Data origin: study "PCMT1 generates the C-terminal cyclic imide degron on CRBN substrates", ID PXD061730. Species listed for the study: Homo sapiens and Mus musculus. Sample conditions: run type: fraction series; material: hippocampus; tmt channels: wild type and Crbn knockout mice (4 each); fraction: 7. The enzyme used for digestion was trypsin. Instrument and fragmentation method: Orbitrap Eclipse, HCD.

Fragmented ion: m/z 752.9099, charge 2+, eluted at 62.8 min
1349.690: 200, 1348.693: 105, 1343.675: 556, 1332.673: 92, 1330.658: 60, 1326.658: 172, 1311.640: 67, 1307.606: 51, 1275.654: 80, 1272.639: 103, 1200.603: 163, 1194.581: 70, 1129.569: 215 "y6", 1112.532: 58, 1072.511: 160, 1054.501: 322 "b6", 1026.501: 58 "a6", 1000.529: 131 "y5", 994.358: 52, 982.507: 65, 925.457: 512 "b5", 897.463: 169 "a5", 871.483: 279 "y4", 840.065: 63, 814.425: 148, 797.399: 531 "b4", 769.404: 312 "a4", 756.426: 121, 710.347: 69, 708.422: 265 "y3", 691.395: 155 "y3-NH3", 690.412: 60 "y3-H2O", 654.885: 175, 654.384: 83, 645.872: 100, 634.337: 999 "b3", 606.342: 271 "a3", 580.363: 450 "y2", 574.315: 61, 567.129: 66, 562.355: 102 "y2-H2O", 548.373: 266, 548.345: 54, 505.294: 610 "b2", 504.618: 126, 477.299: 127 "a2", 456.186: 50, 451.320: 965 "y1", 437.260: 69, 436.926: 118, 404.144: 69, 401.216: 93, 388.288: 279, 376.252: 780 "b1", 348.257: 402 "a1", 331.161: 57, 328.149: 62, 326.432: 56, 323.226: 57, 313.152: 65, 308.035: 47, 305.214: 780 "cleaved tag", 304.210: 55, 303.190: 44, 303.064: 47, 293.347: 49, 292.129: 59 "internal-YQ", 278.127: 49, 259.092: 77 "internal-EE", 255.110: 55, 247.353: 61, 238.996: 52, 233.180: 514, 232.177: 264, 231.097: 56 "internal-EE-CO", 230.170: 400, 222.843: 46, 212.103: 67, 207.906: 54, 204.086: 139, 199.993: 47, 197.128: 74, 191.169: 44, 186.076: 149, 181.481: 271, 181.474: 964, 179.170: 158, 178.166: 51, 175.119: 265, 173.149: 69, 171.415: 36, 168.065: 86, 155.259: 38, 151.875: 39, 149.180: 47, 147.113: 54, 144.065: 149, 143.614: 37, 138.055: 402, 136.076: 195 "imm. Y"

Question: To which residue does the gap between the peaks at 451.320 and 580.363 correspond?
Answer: The two peaks differ by 129.043; this matches glutamate (E), residue mass 129.043.

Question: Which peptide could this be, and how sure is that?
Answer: (tmtpro)-AEEYQEK(tmtpro)
Confidence: near certain, 99%

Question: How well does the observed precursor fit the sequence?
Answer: By calculation the m/z is 752.9106, which means an error of -0.9 ppm.

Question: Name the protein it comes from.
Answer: N-terminal kinase-like protein (Scyl1, Q9EQC5, Mus musculus), residues 343 to 349.